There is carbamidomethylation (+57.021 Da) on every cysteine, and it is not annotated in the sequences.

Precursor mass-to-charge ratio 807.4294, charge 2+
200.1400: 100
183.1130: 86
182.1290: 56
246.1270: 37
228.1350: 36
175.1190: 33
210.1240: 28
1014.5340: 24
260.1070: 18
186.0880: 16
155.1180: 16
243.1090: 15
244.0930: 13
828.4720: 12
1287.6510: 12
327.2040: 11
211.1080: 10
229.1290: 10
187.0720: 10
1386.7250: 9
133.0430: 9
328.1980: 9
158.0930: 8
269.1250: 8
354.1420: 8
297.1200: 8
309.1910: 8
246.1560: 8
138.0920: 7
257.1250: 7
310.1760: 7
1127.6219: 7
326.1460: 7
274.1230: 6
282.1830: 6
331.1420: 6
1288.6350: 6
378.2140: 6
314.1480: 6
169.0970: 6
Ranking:
1. QVVCIGEGAGANIVAR, 90%
Mods: only the fixed ones; Calculated mass: 1612.8355 Da; Precursor error: +5.4 ppm; Share of listed intensity explained: 68%; Bonds covered: 7 of 15; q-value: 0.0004; Organism: Mytilus galloprovincialis
Labelled peaks: y1 175.1190, y2 246.1560, y9 828.4720, y11 1014.5340, y12 1127.6219, y13 1287.6510, y14 1386.7250, b2 228.1350, b3 327.2040, y1-NH3 158.0930, y2-NH3 229.1290, y3-NH3 328.1980, b2-H2O 210.1240, b2-NH3 211.1080, b3-H2O 309.1910, b3-NH3 310.1760, a2 200.1400, int. AN 186.0880, int. GE 187.0720, int. GAN 243.1090, int. GEG 244.0930, int. CI-CO 246.1270, int. GAGA 257.1250, int. VC 260.1070, int. CI 274.1230, int. AGAN 314.1480, int. CIG 331.1420, imm C(cam) 133.0430

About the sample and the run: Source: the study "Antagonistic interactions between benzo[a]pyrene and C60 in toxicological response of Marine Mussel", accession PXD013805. The sample is from Mytilus galloprovincialis. Experimental condition: material: digestive gland. The sample was digested using trypsin. MS/MS acquired on LTQ Orbitrap Velos.